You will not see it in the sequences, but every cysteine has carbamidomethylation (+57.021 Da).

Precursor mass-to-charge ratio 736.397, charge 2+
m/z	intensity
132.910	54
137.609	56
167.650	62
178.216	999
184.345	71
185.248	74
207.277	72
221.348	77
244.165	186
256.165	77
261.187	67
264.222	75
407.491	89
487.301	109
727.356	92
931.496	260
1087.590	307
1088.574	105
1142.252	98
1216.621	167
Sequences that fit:
#1 AALEGVSK(gg)DLQAR [90%]
Calculated mass: 1470.7791 Da | Backbone bonds with an ion: 4 of 12 | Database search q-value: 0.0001 | From protein: E3 ubiquitin-protein ligase TRIM32 (TRIM32, Q13049) | Residues: 168-180 | Observed mass: 1470.779 Da
Fragment ions:
256.165,b3
487.301,y4
931.496,y7
1087.590,y9
1216.621,y10

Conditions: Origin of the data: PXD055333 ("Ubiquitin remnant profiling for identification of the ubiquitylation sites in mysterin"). The specimen is from Homo sapiens. Recorded for this sample: strain: HEK293T; material: cells; genotype: mysterin RING finger mutant (H4014N) overexpression; extract: K-ε-GG ubiquitin remnant peptide enrichment. The digestion used trypsin. Spectra were recorded on Orbitrap Fusion Lumos using HCD fragmentation.